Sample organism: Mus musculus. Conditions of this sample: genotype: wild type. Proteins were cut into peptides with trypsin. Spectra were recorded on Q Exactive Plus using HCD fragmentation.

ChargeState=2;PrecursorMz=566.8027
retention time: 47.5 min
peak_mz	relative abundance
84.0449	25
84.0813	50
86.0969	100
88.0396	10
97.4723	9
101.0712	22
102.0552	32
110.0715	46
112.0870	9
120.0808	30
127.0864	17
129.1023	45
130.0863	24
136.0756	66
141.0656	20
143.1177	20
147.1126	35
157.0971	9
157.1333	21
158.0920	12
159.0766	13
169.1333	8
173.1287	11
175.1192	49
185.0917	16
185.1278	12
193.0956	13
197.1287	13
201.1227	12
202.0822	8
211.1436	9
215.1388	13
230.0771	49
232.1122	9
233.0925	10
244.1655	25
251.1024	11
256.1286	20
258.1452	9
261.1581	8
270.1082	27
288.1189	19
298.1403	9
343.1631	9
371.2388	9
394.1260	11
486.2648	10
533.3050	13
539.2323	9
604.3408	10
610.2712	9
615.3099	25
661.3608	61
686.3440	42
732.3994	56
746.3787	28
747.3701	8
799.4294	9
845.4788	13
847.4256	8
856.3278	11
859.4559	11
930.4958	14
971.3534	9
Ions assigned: {"imm(E-H2O)": 84.0449, "imm(L/I)": 86.0969, "imm(E)": 102.0552, "imm(R-NH3)": 112.0870, "b2-H2O": 141.0656, "y1-NH3": 158.0920, "b2": 159.0766, "y1": 175.1192, "int(VTG)": 258.1452, "b3-H2O": 270.1082, "b3": 288.1189, "y5": 533.3050, "y6": 604.3408, "y7": 661.3608, "y8": 732.3994, "y9": 845.4788}
Peptide call: GTELAGATVTGR, probability 99%
Modifications: none; Precursor mass error: +2.2 ppm; Explained intensity: 35%; Bonds covered: 7 of 11; Protein's organism: Mus musculus; Order taken from the database: G1-T2, T8-G11